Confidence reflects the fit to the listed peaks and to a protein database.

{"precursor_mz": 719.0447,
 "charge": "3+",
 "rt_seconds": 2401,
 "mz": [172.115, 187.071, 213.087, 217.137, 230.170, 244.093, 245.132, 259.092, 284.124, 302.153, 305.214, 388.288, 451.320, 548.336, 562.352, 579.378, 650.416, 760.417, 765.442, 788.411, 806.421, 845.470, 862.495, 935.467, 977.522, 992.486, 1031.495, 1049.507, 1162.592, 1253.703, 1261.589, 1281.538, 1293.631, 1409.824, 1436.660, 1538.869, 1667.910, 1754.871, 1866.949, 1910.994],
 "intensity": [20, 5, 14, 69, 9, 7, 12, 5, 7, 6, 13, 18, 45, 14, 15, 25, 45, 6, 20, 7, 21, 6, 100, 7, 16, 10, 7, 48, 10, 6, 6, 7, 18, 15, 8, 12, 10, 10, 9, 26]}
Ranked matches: {"MLGGEEEK(tmtpro)DPDAQK(tmtpro)": 0.99}
Formula: C79[13C]14H153N19[15N]4O32S; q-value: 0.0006; Organism: Rattus norvegicus; Measured neutral mass: 2154.112 Da; Stretches of unproven order: M1-L2, G4-E5
Ion assignments: 187.071 = int(GE), 213.087 = int(DP), 217.137 = a2, 244.093 = int(GGE), 245.132 = b2, 259.092 = int(EE), 284.124 = int(PDA), 302.153 = b3, 305.214 = tag ion, 451.320 = y1, 548.336 = int(K(tmtpro)D), 562.352 = y2-NH3, 579.378 = y2, 650.416 = y3, 760.417 = int(K(tmtpro)DPD), 765.442 = y4, 806.421 = int(EEK(tmtpro)D), 845.470 = y5-NH3, 862.495 = y5, 977.522 = y6, 1293.631 = b9, 1409.824 = y7, 1538.869 = y8, 1667.910 = y9, 1910.994 = y12

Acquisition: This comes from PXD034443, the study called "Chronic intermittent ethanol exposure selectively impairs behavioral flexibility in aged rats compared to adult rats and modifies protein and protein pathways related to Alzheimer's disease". The sample was sourced from Rattus norvegicus. Experimental condition: material: hippocampus; time: young adult (8 weeks old at start); tmt mix: ethanol gavage and water gavage rats; fraction: 12. Proteolysis was carried out with trypsin. Data acquired on Q Exactive HF.